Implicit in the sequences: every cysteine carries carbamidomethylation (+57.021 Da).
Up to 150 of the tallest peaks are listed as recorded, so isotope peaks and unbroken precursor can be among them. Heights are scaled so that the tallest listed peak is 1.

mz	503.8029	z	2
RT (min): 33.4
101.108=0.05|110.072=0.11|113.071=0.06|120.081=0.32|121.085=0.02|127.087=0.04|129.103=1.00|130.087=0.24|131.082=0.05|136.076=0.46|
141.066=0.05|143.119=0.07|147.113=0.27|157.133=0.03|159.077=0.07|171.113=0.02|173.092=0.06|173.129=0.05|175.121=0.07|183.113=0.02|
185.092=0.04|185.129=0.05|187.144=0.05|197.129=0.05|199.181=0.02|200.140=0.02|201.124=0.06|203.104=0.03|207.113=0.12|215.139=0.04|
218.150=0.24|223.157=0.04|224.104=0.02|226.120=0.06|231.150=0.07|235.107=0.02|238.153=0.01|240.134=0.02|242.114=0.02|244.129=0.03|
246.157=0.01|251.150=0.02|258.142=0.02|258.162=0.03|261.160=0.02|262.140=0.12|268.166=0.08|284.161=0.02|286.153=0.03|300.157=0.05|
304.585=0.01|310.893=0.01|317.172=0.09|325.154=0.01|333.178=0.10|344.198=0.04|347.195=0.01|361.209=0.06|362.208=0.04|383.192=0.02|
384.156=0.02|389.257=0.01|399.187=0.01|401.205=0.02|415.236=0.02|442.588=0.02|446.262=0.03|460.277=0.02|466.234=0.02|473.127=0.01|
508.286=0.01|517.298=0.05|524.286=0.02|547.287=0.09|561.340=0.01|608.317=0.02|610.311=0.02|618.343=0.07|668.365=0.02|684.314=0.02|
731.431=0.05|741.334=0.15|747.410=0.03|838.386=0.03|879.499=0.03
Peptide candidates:
- KFLTAIDAK, near certain, 99%
PTMs: none
Calculated mass: 1005.5859 Da
Explained intensity: 48%
Backbone bonds with an ion: 7 of 8
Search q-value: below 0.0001
From protein: Acetyltransferase (GNAT) domain protein (TPHV1_420005, A0A0B7GVK6)
Measured neutral mass: 1005.591 Da
Fragment matches:
y1: 147.113
y2: 218.150
y3: 333.178
y4: 446.262
y5: 517.298
y6: 618.343
y7: 731.431
b3: 389.257
b5: 561.340
y1-H2O: 129.103
y1-NH3: 130.087
y2-H2O: 200.140
y2-NH3: 201.124
b2-H2O: 258.162
a1: 101.108
int(AID): 300.157
int(FLT-H2O): 344.198
int(FLT): 362.208
int(TAID): 401.205
imm(F): 120.081
imm(F) M+1: 121.085
Probable second peptide in the scan: GIPGCYSVR/2 at m/z 504.75, with b2 171.113, y1 175.121, b3 268.166, y4 524.286, y5 684.314, y6 741.334, y7 838.386

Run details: Sample conditions: material: cell pellet. The protein sample was treated with trypsin for digestion. The peptides were measured on Q Exactive.